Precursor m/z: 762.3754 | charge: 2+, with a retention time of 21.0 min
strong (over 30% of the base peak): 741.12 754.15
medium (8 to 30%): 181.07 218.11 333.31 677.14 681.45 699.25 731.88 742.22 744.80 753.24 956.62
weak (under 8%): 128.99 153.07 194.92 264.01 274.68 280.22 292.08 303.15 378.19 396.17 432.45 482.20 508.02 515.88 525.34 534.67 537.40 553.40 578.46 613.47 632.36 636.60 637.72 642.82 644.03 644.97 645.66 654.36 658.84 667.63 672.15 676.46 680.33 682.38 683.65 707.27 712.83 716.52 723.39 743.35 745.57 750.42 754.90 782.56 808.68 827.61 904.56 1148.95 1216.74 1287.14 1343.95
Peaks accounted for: 753.24 precursor-H2O++ | 218.11 y2 | 681.45 y7-H2O | 333.31 y3 | 956.62 y9 | 181.07 b1 | 699.25 y7 | 644.03 y13++ | 153.07 a1 | 396.17 b4 | 378.19 b4-H2O | 827.61 y8
Call: [Carbamyl]-HGASGDEKPGLVDAK
Estimated confidence: 0.90
Modified residues: carbamylation on the N-terminus | Precursor mass error: -0.9 ppm | Bond coverage: 8 of 14 | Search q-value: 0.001 | Measured neutral mass: 1522.736 Da | Order not fixed by the main ion series: A3-S4, G5-D6, P9-V12, A14-K15

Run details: Species sampled: Methylorubrum extorquens PA1. Experimental condition: strain: PA1; material: bacterial cells. The digestion used trypsin. Instrument: Orbitrap Fusion, HCD. MS2 resolution: low (0.5 m/z tolerance).